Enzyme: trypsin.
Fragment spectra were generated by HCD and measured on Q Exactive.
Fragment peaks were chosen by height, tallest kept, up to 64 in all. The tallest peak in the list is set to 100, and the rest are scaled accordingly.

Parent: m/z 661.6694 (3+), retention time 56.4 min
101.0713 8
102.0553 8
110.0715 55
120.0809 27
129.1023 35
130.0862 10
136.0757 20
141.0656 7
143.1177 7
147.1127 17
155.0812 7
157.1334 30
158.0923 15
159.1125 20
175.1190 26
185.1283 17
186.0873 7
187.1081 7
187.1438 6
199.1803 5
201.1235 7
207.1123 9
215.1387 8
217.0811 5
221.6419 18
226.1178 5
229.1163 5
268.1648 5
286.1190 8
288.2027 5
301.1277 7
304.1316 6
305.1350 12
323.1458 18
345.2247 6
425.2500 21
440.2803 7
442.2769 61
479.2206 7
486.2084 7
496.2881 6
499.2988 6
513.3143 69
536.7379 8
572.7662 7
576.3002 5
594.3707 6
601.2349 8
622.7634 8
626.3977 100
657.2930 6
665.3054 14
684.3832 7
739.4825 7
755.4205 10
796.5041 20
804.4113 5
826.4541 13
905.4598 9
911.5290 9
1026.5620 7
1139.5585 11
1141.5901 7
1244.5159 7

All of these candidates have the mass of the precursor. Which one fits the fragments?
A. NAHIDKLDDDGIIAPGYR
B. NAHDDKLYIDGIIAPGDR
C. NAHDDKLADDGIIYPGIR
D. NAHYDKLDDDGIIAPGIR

It's D: NAHYDKLDDDGIIAPGIR.

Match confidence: 0.99
Ion assignments: y1 at 175.1190; y2 at 288.2027; y3 at 345.2247; y4 at 442.2769; y4^2 at 221.6419; y5 at 513.3143; y6 at 626.3977; y7 at 739.4825; y8 at 796.5041; y9 at 911.5290; y10 at 1026.5620; y11 at 1141.5901; b2 at 186.0873; b3 at 323.1458; b4 at 486.2084; b5 at 601.2349; b8^2 at 479.2206; b9^2 at 536.7379; b11 at 1244.5159; b11^2 at 622.7634; y4-NH3 at 425.2500; y5-NH3 at 496.2881; b3-H2O at 305.1350; a2 at 158.0923; PG internal at 155.0812; IA-CO internal at 157.1334; IA internal at 185.1283; LD-CO internal at 201.1235; APG internal at 226.1178; LD internal at 229.1163; PGI internal at 268.1648; HY internal at 301.1277; H immonium at 110.0715; Y immonium at 136.0757